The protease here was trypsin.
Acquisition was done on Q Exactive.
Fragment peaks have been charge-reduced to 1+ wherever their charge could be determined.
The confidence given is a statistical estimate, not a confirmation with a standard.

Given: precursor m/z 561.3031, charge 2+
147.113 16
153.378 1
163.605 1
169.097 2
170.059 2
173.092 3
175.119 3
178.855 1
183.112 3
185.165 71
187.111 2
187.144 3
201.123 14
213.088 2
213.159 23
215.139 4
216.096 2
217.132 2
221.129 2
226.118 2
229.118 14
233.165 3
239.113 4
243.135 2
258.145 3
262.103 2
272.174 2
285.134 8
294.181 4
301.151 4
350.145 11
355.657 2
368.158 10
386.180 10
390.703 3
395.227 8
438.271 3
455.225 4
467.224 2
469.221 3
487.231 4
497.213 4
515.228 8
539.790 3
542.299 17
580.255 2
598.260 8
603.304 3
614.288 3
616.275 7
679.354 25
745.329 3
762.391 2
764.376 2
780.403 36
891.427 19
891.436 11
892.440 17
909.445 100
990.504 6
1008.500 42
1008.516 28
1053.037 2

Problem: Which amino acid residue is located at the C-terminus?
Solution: K, that is, lysine.

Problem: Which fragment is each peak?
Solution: y(7) (909.445), a(2) (185.165), y(6) (780.403), y(8) (1008.516), y(5) (679.354), b(2) (213.159), y(4) (542.299), y(1) (147.113), int. VE (229.118), int. VE-CO (201.123), y(7)-H2O (891.436), int. ETH-H2O (350.145), int. ETH (368.158), int. THF (386.180), int. ETHF (515.228), int. HF (285.134), y(3) (395.227), y(8)-H2O (990.504), y(2) (294.181), int. THFT (487.231), y(7)^2 (455.225), int. TH (239.113), y(6)^2 (390.703), y(6)-H2O (762.391), int. VETH (467.224)

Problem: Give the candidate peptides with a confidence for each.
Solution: IVETHFTFK (confident, 99%)